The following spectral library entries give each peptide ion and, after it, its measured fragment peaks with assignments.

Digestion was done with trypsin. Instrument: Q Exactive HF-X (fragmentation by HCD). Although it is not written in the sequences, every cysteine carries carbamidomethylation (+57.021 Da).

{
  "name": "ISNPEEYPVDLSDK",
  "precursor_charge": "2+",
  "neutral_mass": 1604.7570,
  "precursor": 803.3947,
  "peakList": [[120.083, 10], [129.104, 22, "y1-H2O+"], [136.078, 31, "imm. Y"], [147.115, 19, "y1+"], [173.131, 11, "a2+"], [175.121, 12], [199.111, 12, "PE-CO internal"], [201.126, 23, "b2+"], [212.106, 10, "NP internal"], [227.106, 27, "PE internal"], [246.095, 16], [297.160, 27, "b3-H2O+"], [315.170, 16, "b3+"], [349.176, 19, "y3+"], [356.151, 30, "PEE internal"], [374.245, 10], [386.154, 12], [459.196, 10], [462.264, 22, "y4+"], [519.216, 14, "PEEY internal"], [544.289, 12], [576.318, 22], [577.290, 18, "y5+"], [637.311, 10, "y11-H2O++"], [646.316, 94, "y11++"], [703.345, 11], [703.841, 11], [755.406, 11, "y7-H2O+"], [773.415, 100, "y7+"], [786.422, 16], [936.479, 48, "y8+"], [939.508, 12], [947.472, 10], [948.514, 11], [1003.496, 24], [1019.563, 9], [1065.523, 31, "y9+"], [1104.555, 15], [1194.568, 14, "y10+"], [1291.626, 69, "y11+"]]
}
How sure: 0.99

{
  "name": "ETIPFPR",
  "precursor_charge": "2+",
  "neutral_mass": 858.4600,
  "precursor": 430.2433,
  "peakList": [[102.057, 3, "a1+"], [120.083, 14, "imm. F"], [129.104, 5], [130.088, 3], [136.078, 6], [140.073, 3], [147.115, 7], [173.131, 3], [175.122, 8, "y1+"], [183.152, 3], [185.095, 5], [187.147, 5], [195.079, 7], [199.183, 12], [201.126, 13], [203.106, 5, "a2+"], [213.090, 21, "b2-H2O+"], [217.137, 9, "PF-CO internal"], [227.179, 2], [231.099, 10, "b2+"], [234.148, 3], [245.079, 4], [245.131, 4, "PF internal"], [255.149, 9, "y2-NH3+"], [258.654, 32, "y4++"], [272.176, 18, "y2+"], [280.169, 3], [308.164, 2], [326.176, 5, "b3-H2O+"], [419.247, 11, "y3+"], [421.257, 2], [516.300, 100, "y4+"], [522.302, 3], [545.344, 4], [602.366, 8], [629.386, 8, "y5+"], [631.314, 4], [632.320, 10], [633.335, 3], [745.406, 3]]
}
How sure: 0.99